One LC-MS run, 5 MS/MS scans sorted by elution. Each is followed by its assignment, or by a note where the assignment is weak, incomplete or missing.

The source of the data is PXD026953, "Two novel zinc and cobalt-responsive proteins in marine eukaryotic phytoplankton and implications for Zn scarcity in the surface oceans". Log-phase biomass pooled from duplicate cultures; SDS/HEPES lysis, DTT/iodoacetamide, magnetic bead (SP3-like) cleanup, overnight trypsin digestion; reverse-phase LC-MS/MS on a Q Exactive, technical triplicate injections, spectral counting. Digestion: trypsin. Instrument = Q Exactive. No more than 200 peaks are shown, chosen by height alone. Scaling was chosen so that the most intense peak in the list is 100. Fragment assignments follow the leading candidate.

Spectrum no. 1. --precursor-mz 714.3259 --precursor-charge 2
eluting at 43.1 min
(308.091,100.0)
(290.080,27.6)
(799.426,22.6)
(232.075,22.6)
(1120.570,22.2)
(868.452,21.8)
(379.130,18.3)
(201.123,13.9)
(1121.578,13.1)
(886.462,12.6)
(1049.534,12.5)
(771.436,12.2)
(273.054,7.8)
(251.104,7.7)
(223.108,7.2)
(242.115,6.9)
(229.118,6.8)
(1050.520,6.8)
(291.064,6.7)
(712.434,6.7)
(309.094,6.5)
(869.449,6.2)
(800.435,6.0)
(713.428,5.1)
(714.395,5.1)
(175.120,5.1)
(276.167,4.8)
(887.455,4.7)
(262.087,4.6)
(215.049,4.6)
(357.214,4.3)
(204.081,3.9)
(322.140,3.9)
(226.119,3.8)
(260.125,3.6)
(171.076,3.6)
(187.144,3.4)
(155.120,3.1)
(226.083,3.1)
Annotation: none
Rank 1: no confident match

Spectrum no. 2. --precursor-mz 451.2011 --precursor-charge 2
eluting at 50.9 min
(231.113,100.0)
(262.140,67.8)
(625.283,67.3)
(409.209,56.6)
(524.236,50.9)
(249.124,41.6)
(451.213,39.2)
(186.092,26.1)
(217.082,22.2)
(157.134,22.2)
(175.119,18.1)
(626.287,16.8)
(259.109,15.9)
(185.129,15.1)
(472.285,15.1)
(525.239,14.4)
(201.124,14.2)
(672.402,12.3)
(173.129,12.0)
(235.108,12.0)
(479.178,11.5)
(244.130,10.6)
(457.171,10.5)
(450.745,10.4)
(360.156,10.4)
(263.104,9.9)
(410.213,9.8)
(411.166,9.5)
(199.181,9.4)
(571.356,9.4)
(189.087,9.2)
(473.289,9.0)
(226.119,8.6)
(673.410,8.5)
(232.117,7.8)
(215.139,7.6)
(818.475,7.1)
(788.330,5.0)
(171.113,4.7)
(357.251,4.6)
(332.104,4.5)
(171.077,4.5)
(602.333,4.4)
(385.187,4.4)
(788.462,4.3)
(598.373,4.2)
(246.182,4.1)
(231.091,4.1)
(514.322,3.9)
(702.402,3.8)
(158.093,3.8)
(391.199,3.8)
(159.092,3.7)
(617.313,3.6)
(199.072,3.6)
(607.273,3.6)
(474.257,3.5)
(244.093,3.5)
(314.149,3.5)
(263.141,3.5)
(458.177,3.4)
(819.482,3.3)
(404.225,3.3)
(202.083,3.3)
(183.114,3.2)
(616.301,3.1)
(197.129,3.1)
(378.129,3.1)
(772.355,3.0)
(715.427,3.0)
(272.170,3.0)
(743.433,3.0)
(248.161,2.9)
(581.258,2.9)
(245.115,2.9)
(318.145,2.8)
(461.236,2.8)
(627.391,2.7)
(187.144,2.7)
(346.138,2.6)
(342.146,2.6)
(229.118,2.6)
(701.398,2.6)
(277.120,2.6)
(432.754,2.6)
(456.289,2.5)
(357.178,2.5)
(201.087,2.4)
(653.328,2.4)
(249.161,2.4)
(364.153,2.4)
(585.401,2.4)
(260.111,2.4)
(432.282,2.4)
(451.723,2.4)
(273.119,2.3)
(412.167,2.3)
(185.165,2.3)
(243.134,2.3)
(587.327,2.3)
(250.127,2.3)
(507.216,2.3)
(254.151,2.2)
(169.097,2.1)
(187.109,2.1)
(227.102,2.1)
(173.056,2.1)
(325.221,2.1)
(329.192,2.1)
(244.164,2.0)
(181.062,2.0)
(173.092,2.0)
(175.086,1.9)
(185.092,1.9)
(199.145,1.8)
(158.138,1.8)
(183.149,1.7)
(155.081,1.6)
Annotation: y2-18 = 244.130, y2-17 = 245.115, a2 = 249.124, a2 iso1 = 250.127, b2-18 = 259.109, b2-18 iso1 = 260.111, y2 = 262.140, y2 iso1 = 263.141, b2 = 277.120, FTD-18 internal = 346.138, b3-18 = 360.156, FTD internal = 364.153, DFD internal = 378.129, y3-18 = 391.199, y3 = 409.209, y3 iso1 = 410.213, TDFD internal = 479.178, y4-17 = 507.216, y4 = 524.236, y4 iso1 = 525.239, y5-18 = 607.273, y5 = 625.283, y5 iso1 = 626.287, y6 = 772.355
Rank 1: EFTDFDK - good, 90%

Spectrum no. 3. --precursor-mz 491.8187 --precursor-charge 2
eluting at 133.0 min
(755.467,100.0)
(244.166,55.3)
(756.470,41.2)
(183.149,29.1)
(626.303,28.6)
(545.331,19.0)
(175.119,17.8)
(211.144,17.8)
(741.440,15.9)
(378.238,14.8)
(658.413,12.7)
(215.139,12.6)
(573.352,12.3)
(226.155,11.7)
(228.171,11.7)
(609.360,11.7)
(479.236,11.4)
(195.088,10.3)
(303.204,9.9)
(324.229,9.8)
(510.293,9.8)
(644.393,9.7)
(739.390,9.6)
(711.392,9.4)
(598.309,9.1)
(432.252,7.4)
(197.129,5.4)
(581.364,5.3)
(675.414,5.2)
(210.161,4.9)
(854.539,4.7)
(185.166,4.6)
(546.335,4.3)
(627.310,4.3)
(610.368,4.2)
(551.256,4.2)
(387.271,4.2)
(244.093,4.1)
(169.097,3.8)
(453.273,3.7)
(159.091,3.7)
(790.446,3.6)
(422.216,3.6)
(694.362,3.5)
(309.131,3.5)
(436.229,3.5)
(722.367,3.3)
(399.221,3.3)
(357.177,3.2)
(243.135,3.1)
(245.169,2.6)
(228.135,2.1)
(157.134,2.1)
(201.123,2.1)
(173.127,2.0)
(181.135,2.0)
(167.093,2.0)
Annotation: b2-18 = 210.161, b2-17 = 211.144, b2 = 228.171, y3 = 303.204, PLL internal = 324.229, y7^2 = 378.238, y4 = 432.252, PLLE internal = 453.273, PLLEG internal = 510.293, y5 = 545.331, y5 iso1 = 546.335, PLLEGV internal = 609.360, PLLEGV internal iso1 = 610.368, y6 = 658.413, y7 = 755.467, y7 iso1 = 756.470, y8 = 854.539
Rank 1: KVPLLEGVK - good, 95%

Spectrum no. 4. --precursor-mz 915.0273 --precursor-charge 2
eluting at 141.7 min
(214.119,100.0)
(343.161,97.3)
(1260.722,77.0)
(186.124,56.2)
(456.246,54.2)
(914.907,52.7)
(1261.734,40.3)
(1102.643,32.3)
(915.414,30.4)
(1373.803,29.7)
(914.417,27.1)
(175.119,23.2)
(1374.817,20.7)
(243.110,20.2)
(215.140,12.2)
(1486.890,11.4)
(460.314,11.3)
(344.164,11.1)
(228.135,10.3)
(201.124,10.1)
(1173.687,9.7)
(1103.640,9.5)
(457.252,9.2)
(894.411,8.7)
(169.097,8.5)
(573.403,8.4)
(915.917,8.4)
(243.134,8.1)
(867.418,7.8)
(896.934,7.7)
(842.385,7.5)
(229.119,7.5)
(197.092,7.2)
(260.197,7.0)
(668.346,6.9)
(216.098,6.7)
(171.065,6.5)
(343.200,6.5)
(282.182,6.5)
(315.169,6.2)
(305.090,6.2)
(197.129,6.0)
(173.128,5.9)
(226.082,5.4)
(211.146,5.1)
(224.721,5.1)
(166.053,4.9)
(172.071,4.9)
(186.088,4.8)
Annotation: IS-28 internal = 173.128, a2 = 186.124, b2-17 = 197.092, TL-18 internal = 197.129, IS internal = 201.124, b2 = 214.119, TL internal = 215.140, NT internal = 216.098, NL internal = 228.135, VE internal = 229.119, EL internal = 243.134, y2 = 260.197, a3 = 315.169, b3 = 343.161, b3 iso1 = 344.164, b4 = 456.246, b4 iso1 = 457.252, y4 = 460.314, y5 = 573.403, y10 = 1102.643, y10 iso1 = 1103.640, y11 = 1173.687, y12 = 1260.722, y12 iso1 = 1261.734, y13 = 1373.803, y13 iso1 = 1374.817, y14 = 1486.890
Rank 1: NVELISASNLNTLSLLK - firm, 98%

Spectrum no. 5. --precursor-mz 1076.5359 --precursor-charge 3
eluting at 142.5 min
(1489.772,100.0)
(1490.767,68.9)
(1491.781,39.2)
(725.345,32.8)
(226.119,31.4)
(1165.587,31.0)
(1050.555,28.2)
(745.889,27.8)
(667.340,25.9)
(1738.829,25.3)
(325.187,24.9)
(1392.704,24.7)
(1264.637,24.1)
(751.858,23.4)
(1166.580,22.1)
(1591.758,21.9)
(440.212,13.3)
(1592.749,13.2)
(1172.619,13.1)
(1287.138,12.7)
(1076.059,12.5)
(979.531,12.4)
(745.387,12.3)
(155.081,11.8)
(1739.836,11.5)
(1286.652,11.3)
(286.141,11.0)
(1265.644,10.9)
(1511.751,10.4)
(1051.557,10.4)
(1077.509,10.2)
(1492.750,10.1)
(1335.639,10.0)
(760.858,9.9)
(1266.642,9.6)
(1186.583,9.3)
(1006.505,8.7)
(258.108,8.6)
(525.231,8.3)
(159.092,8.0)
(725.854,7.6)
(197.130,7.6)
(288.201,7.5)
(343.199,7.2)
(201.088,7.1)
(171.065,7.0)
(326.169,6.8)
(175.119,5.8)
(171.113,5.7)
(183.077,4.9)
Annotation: y1 = 175.119, b2 = 197.130, IPN internal = 325.187, b3 = 326.169, y12^2 = 745.387, y9 = 1165.587, y11 = 1392.704, y12 = 1489.772, y12 iso1 = 1490.767, y12 iso2 = 1491.781, b15 = 1738.829, b15 iso1 = 1739.836
Rank 1: VPEEM(+15.99)FAISTQTQFIPNLLEDRFDKSR - tentative, 60%; other - tentative, 40%